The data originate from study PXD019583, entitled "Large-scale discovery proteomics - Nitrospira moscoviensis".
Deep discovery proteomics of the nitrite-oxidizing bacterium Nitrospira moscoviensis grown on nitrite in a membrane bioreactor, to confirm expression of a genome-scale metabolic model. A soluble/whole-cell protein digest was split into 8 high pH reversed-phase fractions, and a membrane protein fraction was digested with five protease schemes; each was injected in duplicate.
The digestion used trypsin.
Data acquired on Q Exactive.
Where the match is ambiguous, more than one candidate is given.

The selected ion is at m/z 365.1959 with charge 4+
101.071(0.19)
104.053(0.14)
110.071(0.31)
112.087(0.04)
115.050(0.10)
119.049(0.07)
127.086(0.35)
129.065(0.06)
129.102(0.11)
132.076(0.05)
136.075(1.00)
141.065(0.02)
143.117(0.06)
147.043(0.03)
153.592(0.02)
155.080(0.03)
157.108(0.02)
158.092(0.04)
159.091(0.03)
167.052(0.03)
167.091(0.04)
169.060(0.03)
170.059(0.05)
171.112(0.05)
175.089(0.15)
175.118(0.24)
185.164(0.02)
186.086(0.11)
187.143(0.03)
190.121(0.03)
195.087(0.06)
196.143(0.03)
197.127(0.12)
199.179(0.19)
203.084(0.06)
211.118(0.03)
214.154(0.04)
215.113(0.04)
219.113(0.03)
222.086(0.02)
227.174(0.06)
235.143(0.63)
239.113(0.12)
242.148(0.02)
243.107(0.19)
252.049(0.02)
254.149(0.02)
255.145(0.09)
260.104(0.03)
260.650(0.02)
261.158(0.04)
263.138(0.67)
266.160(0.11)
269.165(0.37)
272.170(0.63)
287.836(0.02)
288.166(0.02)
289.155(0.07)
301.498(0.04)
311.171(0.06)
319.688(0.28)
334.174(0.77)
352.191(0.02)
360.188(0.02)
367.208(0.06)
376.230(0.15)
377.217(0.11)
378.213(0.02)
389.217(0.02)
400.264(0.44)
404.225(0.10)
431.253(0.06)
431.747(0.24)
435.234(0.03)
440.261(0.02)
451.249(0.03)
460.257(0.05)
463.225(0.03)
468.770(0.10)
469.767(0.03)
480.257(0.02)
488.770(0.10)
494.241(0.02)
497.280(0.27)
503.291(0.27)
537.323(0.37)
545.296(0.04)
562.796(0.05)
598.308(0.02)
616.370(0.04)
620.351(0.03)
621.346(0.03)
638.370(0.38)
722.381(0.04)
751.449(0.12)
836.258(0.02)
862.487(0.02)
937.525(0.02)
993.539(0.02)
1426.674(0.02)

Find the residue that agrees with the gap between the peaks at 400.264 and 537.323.
They sit 137.059 apart, and that matches histidine (H) (residue mass 137.059).

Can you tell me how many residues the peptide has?
13 residues.

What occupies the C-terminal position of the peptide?
Arginine (R).

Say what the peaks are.
- y1, 175.118
- y2, 272.170
- y3, 400.264
- y4, 537.323
- y4^2+, 269.165
- y5, 638.370
- y5^2+, 319.688
- y6, 751.449
- y6^2+, 376.230
- y7^2+, 440.261
- y8^2+, 468.770
- y9^2+, 497.280
- y10^2+, 562.796
- b2, 263.138
- b3, 334.174
- y1-H2O, 157.108
- y1-NH3, 158.092
- y2-NH3, 255.145
- y4-NH3^2+, 260.650
- y5-NH3, 621.346
- y7-NH3, 862.487
- y7-H2O^2+, 431.253
- y7-NH3^2+, 431.747
- y8-NH3^2+, 460.257
- y9-NH3^2+, 488.770
- a2, 235.143
- int(GG), 115.050
- int(VA-CO), 143.117
- int(VA), 171.112
- int(AM-CO), 175.089
- int(GQ), 186.086
- int(AM), 203.084
- int(TH-CO), 211.118
- int(QI-CO), 214.154
- int(TH), 239.113
- int(QI), 242.148
- int(GGQ), 243.107
- int(AMG), 260.104
- int(HK), 266.160
- int(THK), 367.208
- int(QITH), 480.257
- Q immonium, 101.071
- M immonium, 104.053
- H immonium, 110.071
- R-NH3 immonium, 112.087
- Y immonium, 136.075

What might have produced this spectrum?
YVAMGGQITHKPR
Conf.: secure
Could also be: -

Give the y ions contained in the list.
y1, y2, y3, y4, y5, y6, y7, y8, y9 and y10.